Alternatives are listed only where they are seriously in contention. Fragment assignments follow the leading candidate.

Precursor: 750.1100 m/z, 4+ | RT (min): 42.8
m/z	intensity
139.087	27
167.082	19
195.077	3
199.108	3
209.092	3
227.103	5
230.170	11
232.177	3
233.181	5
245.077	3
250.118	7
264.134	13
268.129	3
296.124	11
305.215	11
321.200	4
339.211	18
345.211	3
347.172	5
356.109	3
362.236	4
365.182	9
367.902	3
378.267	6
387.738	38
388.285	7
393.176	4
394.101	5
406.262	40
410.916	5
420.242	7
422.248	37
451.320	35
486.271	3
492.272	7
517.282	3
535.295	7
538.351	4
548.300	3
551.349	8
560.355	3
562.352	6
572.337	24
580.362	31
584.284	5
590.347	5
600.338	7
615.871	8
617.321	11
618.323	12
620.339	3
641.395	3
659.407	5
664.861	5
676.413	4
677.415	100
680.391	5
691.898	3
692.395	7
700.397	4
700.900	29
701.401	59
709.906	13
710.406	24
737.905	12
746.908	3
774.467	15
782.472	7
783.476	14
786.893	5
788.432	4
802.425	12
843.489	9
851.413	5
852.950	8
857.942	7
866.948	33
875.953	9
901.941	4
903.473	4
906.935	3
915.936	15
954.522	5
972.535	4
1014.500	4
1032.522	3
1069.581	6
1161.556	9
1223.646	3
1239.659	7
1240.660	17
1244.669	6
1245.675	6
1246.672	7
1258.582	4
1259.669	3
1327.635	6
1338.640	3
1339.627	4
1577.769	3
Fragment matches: y3 = 677.42; b1 = 406.26; y4^2 = 387.74; y5-H3PO4^2 = 422.25; y1 = 451.32; b10-H3PO4^2 = 866.95; y2 = 580.36; b3-H3PO4 = 572.34; y3^2 = 339.21; b10^2 = 915.94; y4 = 774.47; b9-H3PO4^2 = 802.43; b8-H3PO4^2 = 737.91; intact tag = 305.22; y5-H3PO4 = 843.49; b6-H3PO4^2 = 615.87; b5-H3PO4^2 = 551.35; b5^2 = 600.34; y7-H3PO4^2 = 535.30; y7-H3PO4 = 1069.58; a1 = 378.27; y2-H2O = 562.35; b9^2 = 851.41; b6^2 = 664.86; b7-H3PO4^2 = 680.39; internal EP = 227.10; b8^2 = 786.89; y3-H2O = 659.41; internal PES(ph) = 394.10; y7^2 = 584.28; y6-H3PO4 = 972.54; internal PK(tmtpro)EED = 903.47; internal EP-CO = 199.11; internal ED = 245.08; b10-H2O^2 = 906.94; internal EP-H2O = 209.09; internal PK(tmtpro)EEDE = 1032.52
ID: (tmtpro)-TPS(ph)PK(tmtpro)EEDEEPES(ph)PPEK(tmtpro)
Chance of being right: 0.99
Mods: a TMTpro tag on the N-terminus, phosphorylation on S3, a TMTpro tag on K5, phosphorylation on S13 and a TMTpro tag on K17 | Theoretical neutral mass: 2996.4126 Da | Mass error: -0.6 ppm | Share of listed intensity explained: 52% | Cleavages seen: 10 of 16 | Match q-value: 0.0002 | Order taken from the database: P2-K5, E7-D8, P11-S13

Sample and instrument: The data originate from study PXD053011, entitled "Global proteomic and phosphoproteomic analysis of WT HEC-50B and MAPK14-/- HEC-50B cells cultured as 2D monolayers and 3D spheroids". Sample organism: Homo sapiens. Sample conditions: strain: HEC-50B; material: cells; time: 12 days culture; extract: phosphopeptides (Fe-NTA enrichment); mixed conditions: wild type and MAPK14 knockout, 2D monolayer and 3D spheroid; fraction: 4. Peptides were generated by digestion with trypsin. Which instrument and fragmentation? Orbitrap Exploris 480 and HCD.